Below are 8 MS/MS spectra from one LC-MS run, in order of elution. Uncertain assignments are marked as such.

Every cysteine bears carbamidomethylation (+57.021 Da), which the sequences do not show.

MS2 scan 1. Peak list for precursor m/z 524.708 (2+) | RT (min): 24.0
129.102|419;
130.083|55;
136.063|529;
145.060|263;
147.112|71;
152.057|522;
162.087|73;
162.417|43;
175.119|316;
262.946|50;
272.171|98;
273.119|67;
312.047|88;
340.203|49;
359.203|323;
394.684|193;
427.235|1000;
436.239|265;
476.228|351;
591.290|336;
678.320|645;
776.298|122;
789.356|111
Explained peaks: 175.119: y1 +R | 359.203: y3 +PS | 776.298: y6 +SYS(ph) | 145.060: b2 +SG | 273.119: b3 +Q | 591.290: y5-H3PO4 | 678.320: y6-H3PO4
Putative peptide: SGQSYS(ph)PSR - very likely
Monoisotopic mass: 1047.4023 Da; Protein's organism: Homo sapiens; Residues the ladder does not order: S1-G2, S4-S6, P7-S8

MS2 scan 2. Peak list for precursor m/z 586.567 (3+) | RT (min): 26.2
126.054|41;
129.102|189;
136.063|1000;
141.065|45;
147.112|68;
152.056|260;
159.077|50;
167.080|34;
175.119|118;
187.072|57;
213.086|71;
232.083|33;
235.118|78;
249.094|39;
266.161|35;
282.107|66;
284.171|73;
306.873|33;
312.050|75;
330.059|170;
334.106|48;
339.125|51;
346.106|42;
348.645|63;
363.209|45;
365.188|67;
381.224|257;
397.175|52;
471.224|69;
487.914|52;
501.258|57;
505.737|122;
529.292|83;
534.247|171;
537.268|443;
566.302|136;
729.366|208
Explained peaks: 147.112: y1 +K | 284.171: y2 +H | 381.224: y3 +P | 566.302: y5 +GQ | 729.366: y6 +Y | 365.188: y6++ | 471.224: y8++ +PD | 187.072: b2 +AD | 334.106: b3 +M(ox) | 129.102: y1-H2O | 266.161: y2-H2O | 505.737: y9-H3PO4++ | 534.247: y10-H3PO4++ | 159.077: a2
Putative peptide: ADM(ox)TASGS(ph)PDYGQPHK - near certain
Monoisotopic mass: 1756.6764 Da; Protein's organism: Homo sapiens; Residues the ladder does not order: A1-D2, T4-S8, P9-D10, G12-Q13

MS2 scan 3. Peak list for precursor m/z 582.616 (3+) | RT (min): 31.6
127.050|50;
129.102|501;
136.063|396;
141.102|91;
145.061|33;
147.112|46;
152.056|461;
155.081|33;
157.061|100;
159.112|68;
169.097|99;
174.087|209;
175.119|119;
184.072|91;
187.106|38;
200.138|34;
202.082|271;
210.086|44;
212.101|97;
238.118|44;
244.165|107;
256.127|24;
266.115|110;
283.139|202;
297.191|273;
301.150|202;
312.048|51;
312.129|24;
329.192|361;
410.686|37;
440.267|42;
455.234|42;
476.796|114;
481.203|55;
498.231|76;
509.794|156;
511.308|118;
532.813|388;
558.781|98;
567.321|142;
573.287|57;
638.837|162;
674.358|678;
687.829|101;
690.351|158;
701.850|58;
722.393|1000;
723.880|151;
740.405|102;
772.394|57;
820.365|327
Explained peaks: 175.119: y1 +R | 329.192: y3 +PG | 820.365: y8 | 410.686: y8++ | 558.781: y11++ +PAK | 687.829: y14++ +GSN | 202.082: b2 +NS | 301.150: b3 +V | 455.234: y5-H3PO4 | 722.393: y8-H3PO4 | 509.794: y11-H3PO4++ | 638.837: y14-H3PO4++ | 674.358: y15-H3PO4++ | 184.072: b2-H2O | 283.139: b3-H2O | 498.231: b6-H2O | 174.087: a2 | 127.050: internal-GS-H2O | 141.102: internal-PA-CO | 145.061: internal-GS | 155.081: internal-PG | 159.112: internal-SV-CO | 169.097: internal-PA | 187.106: internal-SV | 200.138: internal-AK | 212.101: internal-NP | 297.191: internal-PAK
Putative peptide: NSVAGSNPAKPGLGS(ph)PGR - very likely
Monoisotopic mass: 1744.8258 Da; Protein's organism: Homo sapiens; Residues the ladder does not order: N1-S2, G5-N7, P8-K10, P11-S15, P16-G17

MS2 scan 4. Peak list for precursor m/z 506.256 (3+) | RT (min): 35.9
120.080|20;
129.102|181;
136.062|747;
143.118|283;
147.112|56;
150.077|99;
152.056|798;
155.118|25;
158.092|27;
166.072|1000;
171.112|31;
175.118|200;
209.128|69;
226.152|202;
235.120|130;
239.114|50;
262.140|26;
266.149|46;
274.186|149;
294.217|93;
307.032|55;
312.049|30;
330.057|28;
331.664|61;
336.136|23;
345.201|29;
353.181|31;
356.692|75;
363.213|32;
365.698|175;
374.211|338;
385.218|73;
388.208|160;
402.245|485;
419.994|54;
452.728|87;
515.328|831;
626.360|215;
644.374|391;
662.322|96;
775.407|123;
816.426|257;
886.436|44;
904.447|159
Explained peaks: 175.118: y1 +R | 274.186: y2 +V | 402.245: y3 +Q | 515.328: y4 +L | 644.374: y5 +E | 226.152: b2 +KP | 363.213: b3 +H | 158.092: y1-NH3 | 385.218: y3-NH3 | 626.360: y5-H2O | 209.128: b2-NH3 | 345.201: b3-H2O | 662.322: b6-H3PO4 | 331.664: b6-H3PO4++ | 775.407: b7-H3PO4 | 388.208: b7-H3PO4++ | 904.447: b8-H3PO4 | 452.728: b8-H3PO4++ | 235.120: internal-PH
Putative peptide: KPHT(ph)ESLELQVR - toss-up; or KPHTES(ph)LELQVR - toss-up
Too few site-determining ions to place the modification firmly.
Protein's organism: Homo sapiens

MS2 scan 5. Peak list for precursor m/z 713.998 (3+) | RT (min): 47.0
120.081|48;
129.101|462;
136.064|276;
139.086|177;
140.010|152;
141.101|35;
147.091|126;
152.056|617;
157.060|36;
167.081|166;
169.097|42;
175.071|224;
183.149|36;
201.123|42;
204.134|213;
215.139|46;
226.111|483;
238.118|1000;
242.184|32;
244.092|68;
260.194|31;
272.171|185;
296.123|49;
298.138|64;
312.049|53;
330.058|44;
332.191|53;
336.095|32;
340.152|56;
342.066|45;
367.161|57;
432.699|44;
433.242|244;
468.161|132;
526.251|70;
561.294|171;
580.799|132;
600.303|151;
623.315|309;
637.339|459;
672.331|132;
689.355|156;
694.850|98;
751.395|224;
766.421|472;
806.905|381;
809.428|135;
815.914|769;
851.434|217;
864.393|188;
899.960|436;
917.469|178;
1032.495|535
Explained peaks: 204.134: y2 +GK | 332.191: y3 +Q | 433.242: y4 +T | 561.294: y5 +Q | 689.355: y6 +Q | 917.469: y8 +DL | 1032.495: y9 +D | 580.799: y10++ +K | 637.339: y11++ +L | 694.850: y12++ +D | 751.395: y13++ +L | 815.914: y14++ +E | 851.434: y15++ +A | 899.960: y16++ +P | 175.071: b2 +SS | 342.066: b3 +S(ph) | 129.101: y1-H2O | 672.331: y6-NH3 | 806.905: y14-H2O++ | 157.060: b2-H2O | 244.092: b3-H3PO4 | 141.101: internal-PA-CO | 169.097: internal-PA | 242.184: internal-LK | 298.138: internal-PAE | 336.095: internal-S(ph)PA | 526.251: internal-PAELD
Putative peptide: SSS(ph)PAELDLKDDLQQTQGK - very likely; or S(ph)SSPAELDLKDDLQQTQGK - long shot
Too few site-determining ions to place the modification firmly.
Monoisotopic mass: 2138.9733 Da; Protein's organism: Homo sapiens; Residues the ladder does not order: D12-L13, G18-K19

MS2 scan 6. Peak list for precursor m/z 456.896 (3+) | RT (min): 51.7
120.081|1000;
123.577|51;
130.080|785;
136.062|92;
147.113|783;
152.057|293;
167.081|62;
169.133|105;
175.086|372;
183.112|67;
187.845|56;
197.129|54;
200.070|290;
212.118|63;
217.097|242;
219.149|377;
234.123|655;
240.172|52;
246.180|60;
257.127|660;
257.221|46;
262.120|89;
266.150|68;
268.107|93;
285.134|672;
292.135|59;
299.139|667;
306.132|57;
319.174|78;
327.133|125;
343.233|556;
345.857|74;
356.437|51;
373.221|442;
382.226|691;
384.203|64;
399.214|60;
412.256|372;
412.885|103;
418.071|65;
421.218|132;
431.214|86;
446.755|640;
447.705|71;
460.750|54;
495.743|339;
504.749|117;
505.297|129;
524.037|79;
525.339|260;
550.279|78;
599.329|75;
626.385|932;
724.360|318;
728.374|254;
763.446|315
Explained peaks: 147.113: y1 +K | 246.180: y2 +V | 343.233: y3 +P | 724.360: y6 +TLS(ph) | 431.214: y7++ +H | 504.749: y8++ +F | 262.120: b2 +NF | 412.256: y4-H3PO4 | 525.339: y5-H3PO4 | 626.385: y6-H3PO4 | 763.446: y7-H3PO4 | 382.226: y7-H3PO4++ | 495.743: y8-H2O++ | 505.297: y9-H3PO4++ | 421.218: b7-H2O++ | 234.123: a2 | 169.133: internal-PV-CO | 197.129: internal-PV | 285.134: internal-FH | 384.203: internal-VFH | 120.081: imm(F)
Putative peptide: NFVFHTLS(ph)PVK - near certain
Monoisotopic mass: 1367.6639 Da; Protein's organism: Homo sapiens; Residues the ladder does not order: N1-F2, T6-S8

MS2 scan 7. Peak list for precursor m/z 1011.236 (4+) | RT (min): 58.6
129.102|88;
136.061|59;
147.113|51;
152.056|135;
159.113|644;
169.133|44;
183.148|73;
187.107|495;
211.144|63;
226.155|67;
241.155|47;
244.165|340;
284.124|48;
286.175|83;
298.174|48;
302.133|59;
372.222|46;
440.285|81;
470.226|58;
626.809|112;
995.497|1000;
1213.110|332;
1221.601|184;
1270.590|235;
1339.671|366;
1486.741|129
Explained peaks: 147.113: y1 +K | 244.165: y2 +P | 440.285: y4 +PV | 1339.671: y12 | 1486.741: y13 +F | 995.497: y18++ | 187.107: b2 +SV | 286.175: b3 +V | 129.102: y1-H2O | 226.155: y2-H2O | 470.226: b5-H2O | 159.113: a2 | 183.148: internal-PL-CO | 211.144: internal-PL | 284.124: internal-VSD-H2O | 298.174: internal-PLS | 302.133: internal-VSD | 372.222: internal-VKGS
Putative peptide: SVVSDLEADDVKGSVPLSSS(ph)PPATHFPDETEITNPVPK - long shot; or SVVSDLEADDVKGS(ph)VPLSSSPPATHFPDETEITNPVPK - long shot; or SVVSDLEADDVKGSVPLS(ph)SSPPATHFPDETEITNPVPK - long shot; or SVVS(ph)DLEADDVKGSVPLSSSPPATHFPDETEITNPVPK - long shot
Too few site-determining ions to place the modification firmly.

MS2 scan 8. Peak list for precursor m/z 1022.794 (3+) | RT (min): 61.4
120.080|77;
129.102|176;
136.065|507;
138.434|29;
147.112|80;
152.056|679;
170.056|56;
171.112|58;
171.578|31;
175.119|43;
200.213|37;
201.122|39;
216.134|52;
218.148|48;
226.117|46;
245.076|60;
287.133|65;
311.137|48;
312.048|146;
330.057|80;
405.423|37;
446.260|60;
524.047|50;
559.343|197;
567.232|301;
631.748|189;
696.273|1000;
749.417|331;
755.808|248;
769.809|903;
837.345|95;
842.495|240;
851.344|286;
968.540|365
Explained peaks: 147.112: y1 +K | 218.148: y2 +A | 446.260: y4 +LD | 559.343: y5 +L | 842.495: y8 +PSV | 567.232: b10++ | 631.748: b11++ +E | 696.273: b12++ +E | 769.809: b13++ +F | 851.344: b14++ +Y | 129.102: y1-H2O | 201.122: y2-NH3 | 968.540: y10-H3PO4 | 245.076: internal-DE | 311.137: internal-FY | 120.080: imm(F)
Putative peptide: NINDHHSEADEEFYLSVGS(ph)PSVLLDAK - very likely
Monoisotopic mass: 3065.3655 Da; Protein's organism: Homo sapiens; Residues the ladder does not order: N1-D10, L15-S19, P20-V22, L24-D25

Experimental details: The sample under study is from Homo sapiens. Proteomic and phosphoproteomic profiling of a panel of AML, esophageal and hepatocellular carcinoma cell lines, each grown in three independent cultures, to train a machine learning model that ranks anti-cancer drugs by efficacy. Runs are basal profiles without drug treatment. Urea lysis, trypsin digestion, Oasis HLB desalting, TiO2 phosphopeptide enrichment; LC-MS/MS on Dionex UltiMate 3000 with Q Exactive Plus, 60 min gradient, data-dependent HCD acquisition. Sample conditions: material: cancer cell line. Digestion was done with trypsin. MS instrument: Q Exactive Plus.